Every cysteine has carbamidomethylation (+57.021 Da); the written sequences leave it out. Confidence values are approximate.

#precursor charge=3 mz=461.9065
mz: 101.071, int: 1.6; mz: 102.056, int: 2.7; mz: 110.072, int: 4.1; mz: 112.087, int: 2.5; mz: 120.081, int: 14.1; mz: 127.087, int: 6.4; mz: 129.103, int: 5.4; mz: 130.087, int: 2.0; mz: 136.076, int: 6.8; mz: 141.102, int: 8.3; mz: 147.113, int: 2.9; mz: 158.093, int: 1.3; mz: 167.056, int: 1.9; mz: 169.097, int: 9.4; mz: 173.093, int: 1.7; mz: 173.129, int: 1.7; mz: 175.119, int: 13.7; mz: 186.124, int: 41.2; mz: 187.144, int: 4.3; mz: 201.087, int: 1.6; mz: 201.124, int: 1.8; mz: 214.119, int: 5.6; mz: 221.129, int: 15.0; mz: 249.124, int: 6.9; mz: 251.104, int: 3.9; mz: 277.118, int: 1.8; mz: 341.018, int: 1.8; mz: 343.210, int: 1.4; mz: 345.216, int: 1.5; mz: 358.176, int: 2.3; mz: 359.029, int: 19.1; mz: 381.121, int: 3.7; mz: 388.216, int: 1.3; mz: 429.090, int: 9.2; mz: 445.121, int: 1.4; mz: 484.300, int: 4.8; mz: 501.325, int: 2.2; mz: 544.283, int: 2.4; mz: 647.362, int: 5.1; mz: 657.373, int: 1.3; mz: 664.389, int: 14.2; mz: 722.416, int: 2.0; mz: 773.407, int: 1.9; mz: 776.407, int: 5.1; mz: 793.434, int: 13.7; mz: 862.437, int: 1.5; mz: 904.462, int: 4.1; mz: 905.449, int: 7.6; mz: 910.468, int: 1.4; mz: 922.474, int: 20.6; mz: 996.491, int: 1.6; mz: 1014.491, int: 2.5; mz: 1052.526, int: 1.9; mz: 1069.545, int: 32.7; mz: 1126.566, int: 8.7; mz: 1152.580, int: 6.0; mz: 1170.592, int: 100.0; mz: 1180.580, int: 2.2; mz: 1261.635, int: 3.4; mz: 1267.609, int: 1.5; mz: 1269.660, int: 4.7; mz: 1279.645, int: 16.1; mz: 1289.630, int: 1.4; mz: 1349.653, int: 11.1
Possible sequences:
  NVTFEEYGLRR, probability 99%
Matched intensity: 69%
Organism: Trypanosoma brucei
Order taken from the database: G8-R10
Peak labels:
mz: 101.071, int: 1.6 (n/a); mz: 102.056, int: 2.7 (imm(E)); mz: 110.072, int: 4.1 (n/a); mz: 112.087, int: 2.5 (imm(R-NH3)); mz: 120.081, int: 14.1 (imm(F)); mz: 127.087, int: 6.4 (n/a); mz: 129.103, int: 5.4 (n/a); mz: 130.087, int: 2.0 (n/a); mz: 136.076, int: 6.8 (imm(Y)); mz: 141.102, int: 8.3 (n/a); mz: 147.113, int: 2.9 (n/a); mz: 158.093, int: 1.3 (y_1-NH3); mz: 167.056, int: 1.9 (n/a); mz: 169.097, int: 9.4 (n/a); mz: 173.093, int: 1.7 (n/a); mz: 173.129, int: 1.7 (int VT-CO); mz: 175.119, int: 13.7 (y_1); mz: 186.124, int: 41.2 (a_2); mz: 187.144, int: 4.3 (n/a); mz: 201.087, int: 1.6 (n/a); mz: 201.124, int: 1.8 (int VT); mz: 214.119, int: 5.6 (b_2); mz: 221.129, int: 15.0 (int TF-CO); mz: 249.124, int: 6.9 (int TF); mz: 251.104, int: 3.9 (n/a); mz: 277.118, int: 1.8 (int FE); mz: 341.018, int: 1.8 (n/a); mz: 343.210, int: 1.4 (n/a); mz: 345.216, int: 1.5 (n/a); mz: 358.176, int: 2.3 (n/a); mz: 359.029, int: 19.1 (n/a); mz: 381.121, int: 3.7 (n/a); mz: 388.216, int: 1.3 (y_6-H2O++); mz: 429.090, int: 9.2 (n/a); mz: 445.121, int: 1.4 (n/a); mz: 484.300, int: 4.8 (y_4-NH3); mz: 501.325, int: 2.2 (y_4); mz: 544.283, int: 2.4 (n/a); mz: 647.362, int: 5.1 (y_5-NH3); mz: 657.373, int: 1.3 (n/a); mz: 664.389, int: 14.2 (y_5); mz: 722.416, int: 2.0 (n/a); mz: 773.407, int: 1.9 (n/a); mz: 776.407, int: 5.1 (y_6-NH3); mz: 793.434, int: 13.7 (y_6); mz: 862.437, int: 1.5 (n/a); mz: 904.462, int: 4.1 (y_7-H2O); mz: 905.449, int: 7.6 (y_7-NH3); mz: 910.468, int: 1.4 (n/a); mz: 922.474, int: 20.6 (y_7); mz: 996.491, int: 1.6 (n/a); mz: 1014.491, int: 2.5 (n/a); mz: 1052.526, int: 1.9 (y_8-NH3); mz: 1069.545, int: 32.7 (y_8); mz: 1126.566, int: 8.7 (n/a); mz: 1152.580, int: 6.0 (y_9-H2O); mz: 1170.592, int: 100.0 (y_9); mz: 1180.580, int: 2.2 (n/a); mz: 1261.635, int: 3.4 (n/a); mz: 1267.609, int: 1.5 (n/a); mz: 1269.660, int: 4.7 (y_10); mz: 1279.645, int: 16.1 (n/a); mz: 1289.630, int: 1.4 (n/a); mz: 1349.653, int: 11.1 (n/a)

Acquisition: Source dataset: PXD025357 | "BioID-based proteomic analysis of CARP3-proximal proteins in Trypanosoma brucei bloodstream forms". Species: Trypanosoma brucei. Conditions of this sample: material: cells; time: bloodstream form. Proteolysis was carried out with trypsin. The mass spectrometer was Q Exactive. The peak lists were processed by MaxQuant, which moves fragments of known charge to their 1+ m/z.